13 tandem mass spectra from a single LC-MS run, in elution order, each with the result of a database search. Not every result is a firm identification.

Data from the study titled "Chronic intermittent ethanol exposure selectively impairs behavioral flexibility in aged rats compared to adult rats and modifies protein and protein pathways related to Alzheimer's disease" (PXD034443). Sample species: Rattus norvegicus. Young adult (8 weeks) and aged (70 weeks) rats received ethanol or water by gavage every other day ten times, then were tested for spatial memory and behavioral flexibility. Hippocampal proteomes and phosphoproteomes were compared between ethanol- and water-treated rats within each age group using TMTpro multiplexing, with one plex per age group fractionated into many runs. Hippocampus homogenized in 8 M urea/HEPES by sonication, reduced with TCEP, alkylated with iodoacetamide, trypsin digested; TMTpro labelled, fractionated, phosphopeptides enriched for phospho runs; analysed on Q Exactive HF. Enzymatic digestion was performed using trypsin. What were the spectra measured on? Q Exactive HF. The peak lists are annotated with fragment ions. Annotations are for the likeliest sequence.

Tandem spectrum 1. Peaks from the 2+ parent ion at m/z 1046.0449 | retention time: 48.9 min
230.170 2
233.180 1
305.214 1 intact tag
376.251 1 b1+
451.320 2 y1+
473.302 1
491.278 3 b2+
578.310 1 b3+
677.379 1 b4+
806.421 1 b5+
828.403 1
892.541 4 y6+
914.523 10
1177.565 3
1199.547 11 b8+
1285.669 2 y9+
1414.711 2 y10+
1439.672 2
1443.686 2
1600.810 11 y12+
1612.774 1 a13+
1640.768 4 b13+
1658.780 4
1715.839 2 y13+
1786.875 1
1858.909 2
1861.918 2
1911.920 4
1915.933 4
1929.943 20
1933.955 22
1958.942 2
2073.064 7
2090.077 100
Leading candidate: [TMTpro]-ADSVEQQDGAALEK[TMTpro] + a sodium ion in place of a proton (+21.982 Da) (site open) - probable, 90%

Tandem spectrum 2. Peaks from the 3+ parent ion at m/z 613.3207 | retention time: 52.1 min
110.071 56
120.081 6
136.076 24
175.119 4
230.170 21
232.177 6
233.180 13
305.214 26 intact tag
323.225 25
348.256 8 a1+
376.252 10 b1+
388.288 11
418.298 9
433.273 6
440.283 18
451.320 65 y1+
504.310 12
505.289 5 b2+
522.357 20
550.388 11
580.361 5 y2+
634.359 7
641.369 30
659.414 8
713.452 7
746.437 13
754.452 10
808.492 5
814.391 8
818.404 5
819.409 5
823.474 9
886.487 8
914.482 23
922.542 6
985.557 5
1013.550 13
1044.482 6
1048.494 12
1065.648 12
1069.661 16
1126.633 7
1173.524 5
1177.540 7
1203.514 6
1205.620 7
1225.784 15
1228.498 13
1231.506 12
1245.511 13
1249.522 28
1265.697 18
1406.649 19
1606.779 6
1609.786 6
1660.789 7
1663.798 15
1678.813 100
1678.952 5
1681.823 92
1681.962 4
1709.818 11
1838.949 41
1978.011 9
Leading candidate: [TMTpro]-AEETEQMIEK[TMTpro] with a sodium ion in place of a proton (+21.982 Da); the site is not settled - outside chance, 25% / anything else - favoured, 75%

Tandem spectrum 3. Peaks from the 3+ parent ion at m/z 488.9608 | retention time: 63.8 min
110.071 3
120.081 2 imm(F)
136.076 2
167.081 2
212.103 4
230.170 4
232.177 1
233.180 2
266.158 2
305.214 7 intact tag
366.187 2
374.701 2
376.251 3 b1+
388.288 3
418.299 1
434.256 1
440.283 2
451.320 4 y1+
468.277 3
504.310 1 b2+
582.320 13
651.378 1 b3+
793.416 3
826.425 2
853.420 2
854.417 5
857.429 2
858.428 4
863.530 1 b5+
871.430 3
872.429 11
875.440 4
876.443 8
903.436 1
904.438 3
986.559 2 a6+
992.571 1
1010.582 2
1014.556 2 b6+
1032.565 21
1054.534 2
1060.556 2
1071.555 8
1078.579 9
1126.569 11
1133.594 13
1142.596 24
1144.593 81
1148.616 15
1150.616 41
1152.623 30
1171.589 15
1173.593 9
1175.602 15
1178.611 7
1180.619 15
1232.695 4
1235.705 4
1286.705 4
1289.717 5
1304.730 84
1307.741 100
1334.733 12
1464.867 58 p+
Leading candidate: [TMTpro]-AQFLVEK[TMTpro], carrying a sodium ion in place of a proton (+21.982 Da) at an undetermined site - outside chance, 35% / anything else - favoured, 65%

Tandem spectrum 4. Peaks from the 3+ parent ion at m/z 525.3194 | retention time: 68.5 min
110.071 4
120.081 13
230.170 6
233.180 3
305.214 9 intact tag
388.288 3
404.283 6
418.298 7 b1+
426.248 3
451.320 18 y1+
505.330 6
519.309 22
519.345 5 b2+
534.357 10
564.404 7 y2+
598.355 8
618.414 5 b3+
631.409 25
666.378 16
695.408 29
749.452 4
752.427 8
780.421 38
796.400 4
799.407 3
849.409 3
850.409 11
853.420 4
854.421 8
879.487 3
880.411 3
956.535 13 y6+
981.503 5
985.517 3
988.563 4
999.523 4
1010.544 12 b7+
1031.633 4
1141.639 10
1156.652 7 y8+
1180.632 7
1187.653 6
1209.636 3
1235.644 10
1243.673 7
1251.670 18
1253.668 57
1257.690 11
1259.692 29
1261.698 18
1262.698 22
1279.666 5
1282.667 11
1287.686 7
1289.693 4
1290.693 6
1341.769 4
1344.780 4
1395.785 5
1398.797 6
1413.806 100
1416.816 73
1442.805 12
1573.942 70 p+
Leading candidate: [TMTpro]-LTVPSADLK[TMTpro] with a sodium ion in place of a proton (+21.982 Da); the site is not settled - uncertain, 40% / anything else - uncertain, 60%

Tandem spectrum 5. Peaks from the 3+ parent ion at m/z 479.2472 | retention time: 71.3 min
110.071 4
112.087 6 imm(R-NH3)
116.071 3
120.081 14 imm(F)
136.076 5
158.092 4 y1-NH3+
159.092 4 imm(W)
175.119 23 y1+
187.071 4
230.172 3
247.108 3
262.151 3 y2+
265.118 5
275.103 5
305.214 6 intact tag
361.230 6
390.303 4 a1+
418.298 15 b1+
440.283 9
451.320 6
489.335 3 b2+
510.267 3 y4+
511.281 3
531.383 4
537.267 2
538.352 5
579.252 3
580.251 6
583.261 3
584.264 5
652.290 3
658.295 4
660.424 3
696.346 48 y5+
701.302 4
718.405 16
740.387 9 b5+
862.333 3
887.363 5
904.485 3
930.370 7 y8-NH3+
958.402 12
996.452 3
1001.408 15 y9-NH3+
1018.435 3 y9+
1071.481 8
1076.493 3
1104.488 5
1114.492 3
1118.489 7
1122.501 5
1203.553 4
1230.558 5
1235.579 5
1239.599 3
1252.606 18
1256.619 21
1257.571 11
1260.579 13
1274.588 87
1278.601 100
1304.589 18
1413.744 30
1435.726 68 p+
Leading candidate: [TMTpro]-LAGGDWFTSR + a sodium ion in place of a proton (+21.982 Da) (site open) - probable, 90%

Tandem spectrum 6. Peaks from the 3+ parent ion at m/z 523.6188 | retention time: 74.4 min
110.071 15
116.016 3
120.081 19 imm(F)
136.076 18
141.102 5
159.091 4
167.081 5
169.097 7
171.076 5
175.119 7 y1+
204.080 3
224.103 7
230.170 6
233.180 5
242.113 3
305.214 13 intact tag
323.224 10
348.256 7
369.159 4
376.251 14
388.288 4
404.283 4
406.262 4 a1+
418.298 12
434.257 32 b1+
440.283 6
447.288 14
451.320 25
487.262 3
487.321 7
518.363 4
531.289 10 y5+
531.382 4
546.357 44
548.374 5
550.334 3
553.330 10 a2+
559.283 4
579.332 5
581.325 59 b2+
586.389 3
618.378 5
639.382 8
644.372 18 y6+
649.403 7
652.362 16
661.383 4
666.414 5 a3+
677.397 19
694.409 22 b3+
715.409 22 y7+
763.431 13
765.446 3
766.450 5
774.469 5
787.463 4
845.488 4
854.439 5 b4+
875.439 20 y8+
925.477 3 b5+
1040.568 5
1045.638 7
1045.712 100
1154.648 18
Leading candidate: [TMTpro]-EFIC[Carbamidomethyl]ALSVT[Dehydrated]SR - outside chance, 35% / [TMTpro]-EFIC[Carbamidomethyl]ALS[Dehydrated]VTSR - outside chance, 25% / [TMTpro]-EFIC[Carbamidomethyl]ALSVTS[Dehydrated]R - outside chance, 25%
The site of the modification is ambiguous.

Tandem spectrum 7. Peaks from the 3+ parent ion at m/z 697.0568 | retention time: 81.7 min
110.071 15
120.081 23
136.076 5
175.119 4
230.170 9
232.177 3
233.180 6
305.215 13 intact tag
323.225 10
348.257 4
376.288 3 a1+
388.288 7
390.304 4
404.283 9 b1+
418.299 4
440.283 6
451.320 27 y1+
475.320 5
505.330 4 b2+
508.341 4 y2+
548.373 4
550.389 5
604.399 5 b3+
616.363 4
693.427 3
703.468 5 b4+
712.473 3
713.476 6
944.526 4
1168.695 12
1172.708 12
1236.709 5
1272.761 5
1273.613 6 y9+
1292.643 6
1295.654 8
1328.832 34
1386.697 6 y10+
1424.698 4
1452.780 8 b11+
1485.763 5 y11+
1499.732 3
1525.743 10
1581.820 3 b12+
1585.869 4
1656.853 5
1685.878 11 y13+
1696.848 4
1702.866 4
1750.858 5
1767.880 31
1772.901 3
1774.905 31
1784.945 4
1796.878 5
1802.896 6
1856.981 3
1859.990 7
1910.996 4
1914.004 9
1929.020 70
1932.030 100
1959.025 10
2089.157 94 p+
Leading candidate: [TMTpro]-VTVVLGAQWGDEGK[TMTpro], carrying a sodium ion in place of a proton (+21.982 Da) at an undetermined site - uncertain, 40% / anything else - uncertain, 60%

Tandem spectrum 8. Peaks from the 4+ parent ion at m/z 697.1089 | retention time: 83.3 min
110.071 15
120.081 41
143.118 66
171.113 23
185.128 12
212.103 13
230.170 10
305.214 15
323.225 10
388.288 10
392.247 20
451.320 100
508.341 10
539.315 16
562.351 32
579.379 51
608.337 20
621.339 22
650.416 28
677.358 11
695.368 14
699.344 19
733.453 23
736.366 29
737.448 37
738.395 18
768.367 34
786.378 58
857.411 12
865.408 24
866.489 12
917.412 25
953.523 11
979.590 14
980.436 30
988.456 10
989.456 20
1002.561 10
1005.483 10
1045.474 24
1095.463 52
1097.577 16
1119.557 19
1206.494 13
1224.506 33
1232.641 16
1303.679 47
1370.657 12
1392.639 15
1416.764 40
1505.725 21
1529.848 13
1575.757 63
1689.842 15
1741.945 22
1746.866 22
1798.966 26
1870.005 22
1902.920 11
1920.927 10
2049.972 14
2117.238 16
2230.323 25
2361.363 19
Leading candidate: unidentified

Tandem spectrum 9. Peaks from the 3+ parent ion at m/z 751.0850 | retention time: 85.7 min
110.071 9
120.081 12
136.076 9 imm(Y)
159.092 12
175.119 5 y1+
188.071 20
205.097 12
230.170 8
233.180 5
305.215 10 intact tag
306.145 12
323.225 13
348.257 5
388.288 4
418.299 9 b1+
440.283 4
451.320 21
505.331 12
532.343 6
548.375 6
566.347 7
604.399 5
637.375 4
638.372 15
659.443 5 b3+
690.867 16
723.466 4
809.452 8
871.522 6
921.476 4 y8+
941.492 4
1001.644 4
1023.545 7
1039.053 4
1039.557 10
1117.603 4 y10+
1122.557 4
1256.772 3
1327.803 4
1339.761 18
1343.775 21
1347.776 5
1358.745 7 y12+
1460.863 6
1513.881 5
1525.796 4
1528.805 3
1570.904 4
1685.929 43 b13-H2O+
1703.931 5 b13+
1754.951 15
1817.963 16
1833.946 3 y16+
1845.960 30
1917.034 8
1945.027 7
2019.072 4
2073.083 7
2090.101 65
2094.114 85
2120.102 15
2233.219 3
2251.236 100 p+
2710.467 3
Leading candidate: [TMTpro]-LLQPDLQPVSASQLYPR and a sodium ion in place of a proton (+21.982 Da), position not fixed by the fragments - outside chance, 30% / anything else - favoured, 70%

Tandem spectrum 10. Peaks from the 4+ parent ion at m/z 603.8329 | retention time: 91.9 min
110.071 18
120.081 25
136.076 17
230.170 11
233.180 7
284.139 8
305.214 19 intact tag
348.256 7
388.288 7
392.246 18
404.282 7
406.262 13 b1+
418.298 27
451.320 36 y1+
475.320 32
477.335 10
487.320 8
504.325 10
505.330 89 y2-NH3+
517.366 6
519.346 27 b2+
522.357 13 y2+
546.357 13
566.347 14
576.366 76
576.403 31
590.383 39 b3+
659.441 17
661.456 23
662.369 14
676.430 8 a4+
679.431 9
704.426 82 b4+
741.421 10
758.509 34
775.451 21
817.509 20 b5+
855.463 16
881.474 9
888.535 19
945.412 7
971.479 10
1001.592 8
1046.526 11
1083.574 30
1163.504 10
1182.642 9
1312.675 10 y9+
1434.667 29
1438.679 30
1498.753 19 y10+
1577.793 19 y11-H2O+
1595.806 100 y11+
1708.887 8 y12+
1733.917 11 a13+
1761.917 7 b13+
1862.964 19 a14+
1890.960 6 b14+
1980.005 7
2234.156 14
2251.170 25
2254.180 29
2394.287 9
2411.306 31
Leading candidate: [TMTpro]-TLANLPWIVEPGQEAK[TMTpro] with a calcium ion in place of two protons (+37.947 Da); the site is not settled - probable, 90%

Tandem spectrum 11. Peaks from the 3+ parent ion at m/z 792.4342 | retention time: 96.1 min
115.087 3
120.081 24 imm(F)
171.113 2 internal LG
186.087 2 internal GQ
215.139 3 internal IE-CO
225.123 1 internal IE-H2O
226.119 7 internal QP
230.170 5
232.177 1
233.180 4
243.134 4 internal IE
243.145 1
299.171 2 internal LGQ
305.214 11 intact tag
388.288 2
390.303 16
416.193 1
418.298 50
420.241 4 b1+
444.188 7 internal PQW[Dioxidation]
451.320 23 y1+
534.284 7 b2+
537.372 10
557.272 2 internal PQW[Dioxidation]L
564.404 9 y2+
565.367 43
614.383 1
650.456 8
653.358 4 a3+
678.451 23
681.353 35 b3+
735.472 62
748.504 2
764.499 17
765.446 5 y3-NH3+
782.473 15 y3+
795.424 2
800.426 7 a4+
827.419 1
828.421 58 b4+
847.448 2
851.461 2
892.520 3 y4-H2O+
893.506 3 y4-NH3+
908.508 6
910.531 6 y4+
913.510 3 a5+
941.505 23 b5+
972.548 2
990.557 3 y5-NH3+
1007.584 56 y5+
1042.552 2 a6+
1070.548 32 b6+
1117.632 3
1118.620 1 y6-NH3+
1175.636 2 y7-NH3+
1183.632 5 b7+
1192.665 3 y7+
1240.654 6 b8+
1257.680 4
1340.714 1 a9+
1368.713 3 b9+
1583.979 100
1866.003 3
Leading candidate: [TMTpro]-DNFFIELGQPQW[Dioxidation]LK[TMTpro] - probable, 90%

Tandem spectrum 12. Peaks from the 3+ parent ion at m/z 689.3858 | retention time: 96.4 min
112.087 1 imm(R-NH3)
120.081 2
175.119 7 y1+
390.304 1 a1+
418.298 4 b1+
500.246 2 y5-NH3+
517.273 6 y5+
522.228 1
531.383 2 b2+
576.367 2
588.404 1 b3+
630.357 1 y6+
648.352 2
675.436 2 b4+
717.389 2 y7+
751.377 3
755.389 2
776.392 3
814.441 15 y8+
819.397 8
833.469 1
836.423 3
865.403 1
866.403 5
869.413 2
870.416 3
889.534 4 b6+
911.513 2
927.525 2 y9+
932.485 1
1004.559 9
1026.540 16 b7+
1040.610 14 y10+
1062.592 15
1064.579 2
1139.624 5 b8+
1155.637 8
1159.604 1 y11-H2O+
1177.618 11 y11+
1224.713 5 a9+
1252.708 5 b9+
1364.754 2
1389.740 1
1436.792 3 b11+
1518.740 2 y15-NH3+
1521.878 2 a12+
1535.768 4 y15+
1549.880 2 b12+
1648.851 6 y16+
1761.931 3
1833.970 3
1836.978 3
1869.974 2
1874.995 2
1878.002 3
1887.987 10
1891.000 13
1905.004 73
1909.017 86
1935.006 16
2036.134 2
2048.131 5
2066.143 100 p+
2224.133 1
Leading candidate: [TMTpro]-LIGSVDDLLPSLPASSR with a sodium ion in place of a proton (+21.982 Da) (unlocalised) - probable, 90%

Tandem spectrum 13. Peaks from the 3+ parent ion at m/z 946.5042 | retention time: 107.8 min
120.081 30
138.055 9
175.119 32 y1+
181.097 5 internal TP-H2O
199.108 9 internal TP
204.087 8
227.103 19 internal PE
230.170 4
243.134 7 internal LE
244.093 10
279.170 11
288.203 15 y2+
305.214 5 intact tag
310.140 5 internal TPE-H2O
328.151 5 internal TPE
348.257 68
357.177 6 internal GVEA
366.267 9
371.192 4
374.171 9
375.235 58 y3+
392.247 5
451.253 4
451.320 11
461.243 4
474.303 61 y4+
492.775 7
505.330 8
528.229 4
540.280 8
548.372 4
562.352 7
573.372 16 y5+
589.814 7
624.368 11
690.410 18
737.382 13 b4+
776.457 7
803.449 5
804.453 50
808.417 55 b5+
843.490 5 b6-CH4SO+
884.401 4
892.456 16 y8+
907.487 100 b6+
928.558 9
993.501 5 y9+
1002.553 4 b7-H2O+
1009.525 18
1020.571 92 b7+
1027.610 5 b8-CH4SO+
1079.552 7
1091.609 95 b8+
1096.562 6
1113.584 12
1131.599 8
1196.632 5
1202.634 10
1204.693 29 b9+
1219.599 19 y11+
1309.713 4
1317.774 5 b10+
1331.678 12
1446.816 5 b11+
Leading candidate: [TMTpro]-M[Oxidation]GVEAVLALLEATPETPAC[Trioxidation]VVSLR - probable, 85% / anything else - outside chance, 15%